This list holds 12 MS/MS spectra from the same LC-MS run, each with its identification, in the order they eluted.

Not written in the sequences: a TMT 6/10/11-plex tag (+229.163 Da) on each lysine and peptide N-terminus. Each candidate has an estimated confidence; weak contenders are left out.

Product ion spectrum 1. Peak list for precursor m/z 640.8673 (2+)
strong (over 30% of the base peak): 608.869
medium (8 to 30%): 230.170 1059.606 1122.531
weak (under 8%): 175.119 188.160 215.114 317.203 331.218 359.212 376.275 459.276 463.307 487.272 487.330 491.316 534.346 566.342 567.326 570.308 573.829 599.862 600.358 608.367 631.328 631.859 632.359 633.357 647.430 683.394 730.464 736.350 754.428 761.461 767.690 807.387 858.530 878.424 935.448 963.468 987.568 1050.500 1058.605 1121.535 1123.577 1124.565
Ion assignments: y1+ +K at 376.275 | y2+ +S at 463.307 | y3+ +A at 534.346 | y4+ +L at 647.430 | b1+ +E at 359.212 | b2+ +Q at 487.272 | y5-CH4SO+ at 730.464 | y6-CH4SO+ at 858.530 | b3-CH4SO+ at 570.308 | b4-CH4SO+ at 683.394 | b5-CH4SO+ at 754.428 | a1+ at 331.218 | a2+ at 459.276 | precursor-CH4SO++ at 608.869 | precursor-H2O++ at 631.859 | precursor-NH3++ at 632.359 | tag ion at 230.170
Peptide: EQM[Oxidation]LASK (prob. 90%)

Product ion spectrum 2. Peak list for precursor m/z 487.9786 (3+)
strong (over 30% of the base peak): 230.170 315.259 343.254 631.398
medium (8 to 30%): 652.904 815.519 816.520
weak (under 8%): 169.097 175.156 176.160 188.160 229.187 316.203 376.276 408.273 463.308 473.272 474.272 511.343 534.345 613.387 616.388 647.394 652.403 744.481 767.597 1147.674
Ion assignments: y1+ +K at 376.276 | y4+ +AAE at 647.394 | b1+ +L at 343.254 | b3++ +KD at 408.273 | a1+ at 315.259 | tag ion at 230.170
Peptide: LKDAAEK (prob. 95%)

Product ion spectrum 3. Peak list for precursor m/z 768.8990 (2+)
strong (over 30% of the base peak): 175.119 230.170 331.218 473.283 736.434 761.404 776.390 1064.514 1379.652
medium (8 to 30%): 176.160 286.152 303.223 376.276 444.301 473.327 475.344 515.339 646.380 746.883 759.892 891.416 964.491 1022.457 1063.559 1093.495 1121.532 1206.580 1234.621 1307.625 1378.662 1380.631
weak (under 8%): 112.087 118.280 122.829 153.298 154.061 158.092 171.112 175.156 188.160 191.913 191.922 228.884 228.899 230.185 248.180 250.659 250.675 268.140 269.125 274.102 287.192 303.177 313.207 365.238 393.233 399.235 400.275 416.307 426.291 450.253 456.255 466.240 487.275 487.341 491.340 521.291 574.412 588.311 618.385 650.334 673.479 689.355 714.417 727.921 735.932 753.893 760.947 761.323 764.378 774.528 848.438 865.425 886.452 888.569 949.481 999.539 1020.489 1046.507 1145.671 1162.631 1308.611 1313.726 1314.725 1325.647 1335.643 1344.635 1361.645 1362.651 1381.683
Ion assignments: y1+ +R at 175.119 | y2+ +Q at 303.177 | y4+ +GL at 473.283 | y5+ +D at 588.311 | y6+ +T at 689.355 | y7+ +S at 776.390 | y8+ +D at 891.416 | y9+ +M at 1022.457 | y10+ +A at 1093.495 | y11+ +I at 1206.580 | b1+ +T at 331.218 | b2+ +I at 444.301 | b3+ +A at 515.339 | b4+ +M at 646.380 | b5+ +D at 761.404 | b6+ +S at 848.438 | b7+ +T at 949.481 | b8+ +D at 1064.514 | b9+ +G at 1121.532 | b10+ +L at 1234.621 | y1-NH3+ at 158.092 | y2-NH3+ at 286.152 | y3-NH3+ at 399.235 | y4-NH3+ at 456.255 | b2-H2O+ at 426.291 | b8-H2O+ at 1046.507 | a1+ at 303.223 | a2+ at 416.307 | a3+ at 487.341 | a4+ at 618.385 | precursor-H2O++ at 759.892 | internal-GL at 171.112 | internal-TDG at 274.102 | imm. R-NH3 at 112.087 | tag ion at 230.170
Peptide: TIAMDSTDGLQR (prob. 99%)
Probable co-eluting peptide: YGAENTVVVK, charge 2, m/z 769.46; its peaks: y1+ at 376.276 | b2+ at 450.253 | y2+ at 475.344 | b3+ at 521.291 | y3+ at 574.412 | b4+ at 650.334 | y4+ at 673.479 | b5+ at 764.378 | y5+ at 774.528 | b6+ at 865.425 | y6+ at 888.569 | b7+ at 964.491 | b8+ at 1063.559 | y9+ at 1145.671 | b9+ at 1162.631

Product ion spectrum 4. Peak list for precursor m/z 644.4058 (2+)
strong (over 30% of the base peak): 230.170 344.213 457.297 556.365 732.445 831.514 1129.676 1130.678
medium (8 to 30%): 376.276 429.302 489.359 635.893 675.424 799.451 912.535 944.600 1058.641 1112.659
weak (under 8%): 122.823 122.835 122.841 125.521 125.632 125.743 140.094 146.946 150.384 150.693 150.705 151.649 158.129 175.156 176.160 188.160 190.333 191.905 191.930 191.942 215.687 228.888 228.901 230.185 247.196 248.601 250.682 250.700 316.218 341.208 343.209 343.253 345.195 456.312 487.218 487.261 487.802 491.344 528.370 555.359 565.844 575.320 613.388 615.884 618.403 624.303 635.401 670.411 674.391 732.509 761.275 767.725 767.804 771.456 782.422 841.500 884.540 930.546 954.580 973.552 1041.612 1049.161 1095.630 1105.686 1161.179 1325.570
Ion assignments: y1+ +K at 376.276 | y2+ +I at 489.359 | y3+ +E at 618.403 | y4+ +G at 675.424 | y5+ +G at 732.445 | y6+ +V at 831.514 | y7+ +L at 944.600 | b1+ +N at 344.213 | b2+ +L at 457.297 | b3+ +V at 556.365 | b4+ +G at 613.388 | b5+ +G at 670.411 | b6+ +E at 799.451 | b7+ +I at 912.535 | b6-NH3+ at 782.422 | a1+ at 316.218 | a2+ at 429.302 | a3+ at 528.370 | a6+ at 771.456 | a7+ at 884.540 | precursor-H2O++ at 635.401 | precursor-NH3++ at 635.893 | tag ion at 230.170
Peptide: NLVGGEIK (prob. 99%)

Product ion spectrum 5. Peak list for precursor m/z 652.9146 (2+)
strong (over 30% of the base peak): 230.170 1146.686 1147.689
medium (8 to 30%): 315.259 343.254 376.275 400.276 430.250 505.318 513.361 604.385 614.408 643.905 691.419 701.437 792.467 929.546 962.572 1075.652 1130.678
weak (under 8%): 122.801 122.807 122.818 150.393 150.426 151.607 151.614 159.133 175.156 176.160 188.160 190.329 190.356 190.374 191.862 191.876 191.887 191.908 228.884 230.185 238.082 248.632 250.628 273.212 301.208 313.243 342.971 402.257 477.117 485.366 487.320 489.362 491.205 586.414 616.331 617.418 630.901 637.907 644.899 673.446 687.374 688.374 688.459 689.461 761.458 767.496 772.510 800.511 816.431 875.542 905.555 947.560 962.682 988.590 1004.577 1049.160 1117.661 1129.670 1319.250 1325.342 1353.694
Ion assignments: y1+ +K at 376.275 | y2+ +E at 505.318 | y3+ +V at 604.385 | y4+ +S at 691.419 | y5+ +T at 792.467 | y6+ +L at 905.555 | y7+ +G at 962.572 | b1+ +L at 343.254 | b2+ +G at 400.276 | b3+ +L at 513.361 | b4+ +T at 614.408 | b5+ +S at 701.437 | b6+ +V at 800.511 | b7+ +E at 929.546 | a1+ at 315.259 | a3+ at 485.366 | a4+ at 586.414 | a5+ at 673.446 | a6+ at 772.510 | precursor-H2O++ at 643.905 | tag ion at 230.170
Peptide: LGLTSVEK (prob. 99%)

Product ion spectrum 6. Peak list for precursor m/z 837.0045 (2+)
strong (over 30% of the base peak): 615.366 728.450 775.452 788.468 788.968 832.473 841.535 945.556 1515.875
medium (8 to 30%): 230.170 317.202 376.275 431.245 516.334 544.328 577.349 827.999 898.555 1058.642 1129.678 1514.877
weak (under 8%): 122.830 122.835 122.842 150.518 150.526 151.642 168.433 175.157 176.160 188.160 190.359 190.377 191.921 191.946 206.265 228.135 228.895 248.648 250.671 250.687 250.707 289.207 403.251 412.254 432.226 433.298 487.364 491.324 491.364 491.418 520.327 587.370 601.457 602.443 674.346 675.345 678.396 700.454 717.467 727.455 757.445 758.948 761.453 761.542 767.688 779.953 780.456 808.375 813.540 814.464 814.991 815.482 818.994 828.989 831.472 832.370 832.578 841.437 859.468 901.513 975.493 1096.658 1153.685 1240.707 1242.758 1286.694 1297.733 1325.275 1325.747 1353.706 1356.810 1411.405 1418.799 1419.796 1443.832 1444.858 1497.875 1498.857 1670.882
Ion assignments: y1+ +K at 376.275 | y2+ +G at 433.298 | y3+ +S at 520.327 | y4+ +G at 577.349 | y5+ +T at 678.396 | y6+ +P at 775.452 | y7+ +G at 832.473 | y8+ +I at 945.556 | y9+ +L at 1058.642 | y10+ +A at 1129.678 | y11+ +I at 1242.758 | y12+ +N at 1356.810 | b1+ +S at 317.202 | b2+ +N at 431.245 | b3+ +I at 544.328 | b4+ +A at 615.366 | b5+ +L at 728.450 | b6+ +I at 841.535 | b7+ +G at 898.555 | b9+ +PT at 1096.658 | b10+ +G at 1153.685 | b11+ +S at 1240.707 | b12+ +G at 1297.733 | y6-H2O+ at 757.445 | y7-H2O+ at 814.464 | a1+ at 289.207 | a2+ at 403.251 | a3+ at 516.334 | a4+ at 587.370 | a5+ at 700.454 | a6+ at 813.540 | precursor-H2O++ at 827.999 | internal-NI at 228.135 | internal-NIAL at 412.254 | tag ion at 230.170
Peptide: SNIALIGPTGSGK (prob. 99%)

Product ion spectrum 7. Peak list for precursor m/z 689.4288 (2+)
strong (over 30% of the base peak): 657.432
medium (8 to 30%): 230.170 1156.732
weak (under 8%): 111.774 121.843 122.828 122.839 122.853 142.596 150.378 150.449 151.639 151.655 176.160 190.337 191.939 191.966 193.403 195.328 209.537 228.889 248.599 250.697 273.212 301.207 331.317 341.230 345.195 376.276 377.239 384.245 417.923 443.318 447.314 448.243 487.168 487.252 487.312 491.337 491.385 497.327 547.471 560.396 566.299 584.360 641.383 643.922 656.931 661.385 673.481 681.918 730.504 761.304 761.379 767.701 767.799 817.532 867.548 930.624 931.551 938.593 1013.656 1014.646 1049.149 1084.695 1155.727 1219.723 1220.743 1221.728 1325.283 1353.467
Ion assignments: y1+ +K at 376.276 | y2+ +A at 447.314 | y3+ +L at 560.396 | y4+ +L at 673.481 | y5+ +G at 730.504 | y6+ +S at 817.532 | y7+ +I at 930.624 | b1+ +A at 301.207 | b2+ +M[Oxidation] at 448.243 | b7+ at 931.551 | y8-CH4SO+ at 1013.656 | b2-CH4SO+ at 384.245 | b3-CH4SO+ at 497.327 | b4-CH4SO+ at 584.360 | b5-CH4SO+ at 641.383 | b7-CH4SO+ at 867.548 | b8-CH4SO+ at 938.593 | a1+ at 273.212 | precursor-CH4SO++ at 657.432 | tag ion at 230.170
Peptide: AM[Oxidation]ISGLLAK (prob. 90%)

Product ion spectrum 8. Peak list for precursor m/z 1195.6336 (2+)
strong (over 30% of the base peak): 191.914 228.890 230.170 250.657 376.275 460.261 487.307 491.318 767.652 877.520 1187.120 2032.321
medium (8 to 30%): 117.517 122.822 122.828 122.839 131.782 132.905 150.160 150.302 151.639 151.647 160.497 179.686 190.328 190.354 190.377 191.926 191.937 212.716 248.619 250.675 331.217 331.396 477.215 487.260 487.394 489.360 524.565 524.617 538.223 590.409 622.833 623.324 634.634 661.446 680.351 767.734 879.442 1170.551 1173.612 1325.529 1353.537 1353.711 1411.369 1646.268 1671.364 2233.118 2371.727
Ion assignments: y1+ +K at 376.275 | y2+ +L at 489.360 | y3+ +T at 590.409 | y4+ +A at 661.446 | y6+ +SE at 877.520 | b1+ +T at 331.217 | b2+ +E at 460.261 | b3+ +Y at 623.324 | b4+ +G at 680.351 | b6+ +AQ at 879.442 | precursor-NH3++ at 1187.120 | tag ion at 230.170
Peptide: TEYGAQYQTEISEATLK (prob. 99%)

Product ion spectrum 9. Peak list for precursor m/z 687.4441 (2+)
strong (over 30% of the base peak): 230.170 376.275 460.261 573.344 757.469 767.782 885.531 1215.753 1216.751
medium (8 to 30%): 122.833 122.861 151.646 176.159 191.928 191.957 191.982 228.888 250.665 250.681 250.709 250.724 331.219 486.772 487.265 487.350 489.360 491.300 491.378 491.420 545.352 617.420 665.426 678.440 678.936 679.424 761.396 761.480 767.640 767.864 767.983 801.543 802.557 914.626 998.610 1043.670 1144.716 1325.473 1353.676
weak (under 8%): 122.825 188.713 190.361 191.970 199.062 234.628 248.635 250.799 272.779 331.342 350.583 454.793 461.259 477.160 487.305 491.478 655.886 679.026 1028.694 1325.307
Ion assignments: y1+ +K at 376.275 | y2+ +I at 489.360 | y3+ +Q at 617.420 | y5+ +LA at 801.543 | y6+ +L at 914.626 | y7+ +E at 1043.670 | b1+ +T at 331.219 | b2+ +E at 460.261 | b3+ +L at 573.344 | b5+ +LA at 757.469 | b6+ +Q at 885.531 | b7+ +I at 998.610 | a3+ at 545.352 | precursor-H2O++ at 678.440 | precursor-NH3++ at 678.936 | tag ion at 230.170
Peptide: TELLAQIK (prob. 99%)

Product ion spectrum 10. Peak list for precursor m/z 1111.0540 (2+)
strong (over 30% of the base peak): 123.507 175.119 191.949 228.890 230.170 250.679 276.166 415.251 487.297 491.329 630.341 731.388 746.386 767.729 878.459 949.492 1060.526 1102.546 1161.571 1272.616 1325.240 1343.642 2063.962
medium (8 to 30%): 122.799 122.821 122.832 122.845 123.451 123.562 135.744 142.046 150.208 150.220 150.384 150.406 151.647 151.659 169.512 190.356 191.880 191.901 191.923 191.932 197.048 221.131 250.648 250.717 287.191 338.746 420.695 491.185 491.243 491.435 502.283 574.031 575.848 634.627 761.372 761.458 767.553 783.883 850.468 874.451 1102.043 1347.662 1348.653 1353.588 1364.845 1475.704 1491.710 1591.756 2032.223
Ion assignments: y1+ +R at 175.119 | y2+ +T at 276.166 | y6+ at 746.386 | y7+ +Q at 874.451 | y8+ +W at 1060.526 | y10+ +PD at 1272.616 | y11+ +A at 1343.642 | y13+ +TF at 1591.756 | b1+ +G at 287.191 | b3+ +GA at 415.251 | b4+ +S at 502.283 | b5+ +Q at 630.341 | b6+ +T at 731.388 | b7+ +F at 878.459 | b8+ +A at 949.492 | b10+ +PD at 1161.571 | b11+ +W at 1347.662 | b12+ +Q at 1475.704 | a7+ at 850.468 | precursor-H2O++ at 1102.043 | precursor-NH3++ at 1102.546 | tag ion at 230.170
Peptide: GGASQTFAPDWQPMLETR (prob. 99%)

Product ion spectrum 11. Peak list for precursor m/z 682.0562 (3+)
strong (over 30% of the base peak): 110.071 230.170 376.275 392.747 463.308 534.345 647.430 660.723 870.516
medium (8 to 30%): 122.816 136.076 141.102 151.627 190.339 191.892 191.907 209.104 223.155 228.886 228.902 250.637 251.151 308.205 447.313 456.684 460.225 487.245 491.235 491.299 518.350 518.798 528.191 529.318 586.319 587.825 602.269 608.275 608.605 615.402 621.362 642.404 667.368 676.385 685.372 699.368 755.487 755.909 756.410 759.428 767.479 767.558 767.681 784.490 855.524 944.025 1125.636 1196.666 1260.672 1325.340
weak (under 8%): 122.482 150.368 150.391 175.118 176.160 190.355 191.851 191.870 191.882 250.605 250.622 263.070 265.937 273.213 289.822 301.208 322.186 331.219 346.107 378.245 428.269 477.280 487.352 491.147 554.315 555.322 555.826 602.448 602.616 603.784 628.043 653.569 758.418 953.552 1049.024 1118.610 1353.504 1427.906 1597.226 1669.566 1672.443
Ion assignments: y1+ +K at 376.275 | y2+ +S at 463.308 | y3+ +A at 534.345 | y4+ +L at 647.430 | y5+ +H at 784.490 | y5++ at 392.747 | y6+ +A at 855.524 | y6++ at 428.269 | y9++ +M[Oxidation]TA at 587.825 | y12++ +LID at 758.418 | b1+ +A at 301.208 | b3+ +ID at 529.318 | b4+ +L at 642.404 | b5+ +I at 755.487 | b6+ +D at 870.516 | b8+ +M[Oxidation]T at 1118.610 | b10+ +AA at 1260.672 | b11++ +H at 699.368 | b12++ +L at 755.909 | y2-H2O++ at 223.155 | y9-CH4SO++ at 555.826 | b7-CH4SO+ at 953.552 | b9-CH4SO+ at 1125.636 | b10-CH4SO+ at 1196.666 | a1+ at 273.213 | precursor-CH4SO+++ at 660.723 | precursor-NH3+++ at 676.385 | internal-AH at 209.104 | internal-HL at 251.151 | internal-DM[Oxidation] at 263.070 | internal-AHL at 322.186 | imm. H at 110.071 | tag ion at 230.170 | b12++ 13C at 756.410
Peptide: AIDLIDM[Oxidation]TAAHLASK (prob. 99%)

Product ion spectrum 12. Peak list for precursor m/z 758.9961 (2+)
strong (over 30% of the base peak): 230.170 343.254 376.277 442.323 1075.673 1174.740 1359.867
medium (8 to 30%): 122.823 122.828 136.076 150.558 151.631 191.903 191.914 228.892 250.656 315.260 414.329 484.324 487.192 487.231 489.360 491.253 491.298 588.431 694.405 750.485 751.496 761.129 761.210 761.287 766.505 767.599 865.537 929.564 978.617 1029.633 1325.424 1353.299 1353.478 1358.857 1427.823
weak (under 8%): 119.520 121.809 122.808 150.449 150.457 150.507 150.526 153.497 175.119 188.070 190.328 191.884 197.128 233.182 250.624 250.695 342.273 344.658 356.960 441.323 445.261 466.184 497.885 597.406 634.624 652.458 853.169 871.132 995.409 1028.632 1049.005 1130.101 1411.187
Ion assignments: y1+ +K at 376.277 | y2+ +L at 489.360 | y3+ +V at 588.431 | y4+ +Y at 751.496 | y5+ +N at 865.537 | y6+ +L at 978.617 | y7+ +P at 1075.673 | y8+ +V at 1174.740 | b1+ +I at 343.254 | b2+ +V at 442.323 | b4+ +PL at 652.458 | b5+ +N at 766.505 | b6+ +Y at 929.564 | b7+ +V at 1028.632 | a1+ at 315.260 | a2+ at 414.329 | precursor-NH3++ at 750.485 | internal-VP at 197.128 | imm. Y at 136.076 | tag ion at 230.170 | b7+ 13C at 1029.633
Peptide: IVPLNYVLK (prob. 99%)

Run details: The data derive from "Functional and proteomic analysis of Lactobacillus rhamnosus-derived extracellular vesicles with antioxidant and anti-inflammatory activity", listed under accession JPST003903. The sample derives from Lacticaseibacillus rhamnosus. Vesicles lysed in 8 M urea, reduced with DTT, alkylated with iodoacetamide, trypsin digested, C18 desalted, TMT 6-plex labelled and pooled; nano-LC on PepMap C18 50 cm, 180 min gradient, Orbitrap Exploris 480. Proteolytic enzyme: trypsin. Fragmentation method: HCD.